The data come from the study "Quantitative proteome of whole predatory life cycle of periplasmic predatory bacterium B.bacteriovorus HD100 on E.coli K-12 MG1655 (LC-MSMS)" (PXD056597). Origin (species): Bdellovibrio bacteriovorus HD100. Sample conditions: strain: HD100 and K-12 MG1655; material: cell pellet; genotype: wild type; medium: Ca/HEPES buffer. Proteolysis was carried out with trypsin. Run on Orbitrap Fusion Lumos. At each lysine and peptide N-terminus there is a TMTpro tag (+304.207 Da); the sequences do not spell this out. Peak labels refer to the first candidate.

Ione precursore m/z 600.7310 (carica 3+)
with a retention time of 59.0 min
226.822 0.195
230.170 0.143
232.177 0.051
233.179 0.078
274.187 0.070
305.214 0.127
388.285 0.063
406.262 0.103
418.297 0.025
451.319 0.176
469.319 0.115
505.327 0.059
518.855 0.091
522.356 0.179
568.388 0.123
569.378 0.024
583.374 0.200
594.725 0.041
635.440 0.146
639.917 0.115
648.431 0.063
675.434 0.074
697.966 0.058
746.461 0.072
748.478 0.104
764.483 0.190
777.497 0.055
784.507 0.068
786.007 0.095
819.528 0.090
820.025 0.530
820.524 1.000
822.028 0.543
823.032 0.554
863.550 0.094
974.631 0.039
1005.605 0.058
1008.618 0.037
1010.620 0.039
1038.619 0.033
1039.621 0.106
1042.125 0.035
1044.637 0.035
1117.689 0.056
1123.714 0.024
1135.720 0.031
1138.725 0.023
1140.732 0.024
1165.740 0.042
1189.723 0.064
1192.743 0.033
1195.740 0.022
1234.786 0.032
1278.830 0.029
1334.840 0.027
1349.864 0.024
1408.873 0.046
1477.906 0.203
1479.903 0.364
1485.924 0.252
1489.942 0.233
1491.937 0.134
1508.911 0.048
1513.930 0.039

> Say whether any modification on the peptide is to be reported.
No, nothing to report.

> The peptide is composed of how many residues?
Residues: 8.

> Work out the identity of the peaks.
305.214  tag ion
406.262  b(1)
451.319  y(1)
469.319  b(3)(2+)
505.327  b(2)
518.855  b(4)(2+)
522.356  y(2)
583.374  b(5)(2+)
594.725  precursor-18(3+)
635.440  y(3)
639.917  b(6)(2+)
648.431  y(6)(2+)
675.434  b(7)(2+)
697.966  y(7)(2+)
764.483  y(4)
863.550  y(5)
1165.740  b(5)
1278.830  b(6)
1349.864  b(7)

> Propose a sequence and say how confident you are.
TVKVELAK, probability 0.99

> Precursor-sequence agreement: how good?
By calculation the m/z is 600.7307, which means an error of +0.5 ppm.